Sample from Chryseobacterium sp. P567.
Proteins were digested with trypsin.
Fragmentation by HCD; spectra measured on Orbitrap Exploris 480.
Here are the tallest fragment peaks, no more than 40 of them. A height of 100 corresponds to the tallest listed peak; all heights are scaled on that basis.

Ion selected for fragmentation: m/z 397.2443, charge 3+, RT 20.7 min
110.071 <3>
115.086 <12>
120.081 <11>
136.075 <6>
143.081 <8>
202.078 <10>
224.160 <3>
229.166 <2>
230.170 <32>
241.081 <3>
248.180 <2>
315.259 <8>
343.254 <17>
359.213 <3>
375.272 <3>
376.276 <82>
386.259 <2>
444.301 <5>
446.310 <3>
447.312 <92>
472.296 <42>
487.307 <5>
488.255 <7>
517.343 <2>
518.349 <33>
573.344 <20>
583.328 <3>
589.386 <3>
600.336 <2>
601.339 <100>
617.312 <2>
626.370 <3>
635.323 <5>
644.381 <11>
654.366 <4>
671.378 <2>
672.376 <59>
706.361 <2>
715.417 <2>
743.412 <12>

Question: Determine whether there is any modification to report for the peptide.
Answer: Yes, the peptide carries a TMT 6/10/11-plex tag on the N-terminus and a TMT 6/10/11-plex tag on K7.

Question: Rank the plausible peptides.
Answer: [+229.1629]-IEEAAAK[+229.1629] (99%)

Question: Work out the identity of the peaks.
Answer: internal AA-28 115.09 | internal AA 143.08 | y_2^2 224.16 | whole tag 230.17 | a_1 315.26 | b_1 343.25 | y_1 376.28 | a_2 444.30 | y_2 447.31 | b_2 472.30 | y_3 518.35 | a_3 573.34 | b_3-18 583.33 | y_4 589.39 | b_3 601.34 | a_4 644.38 | b_4-18 654.37 | b_4 672.38 | a_5 715.42 | b_5 743.41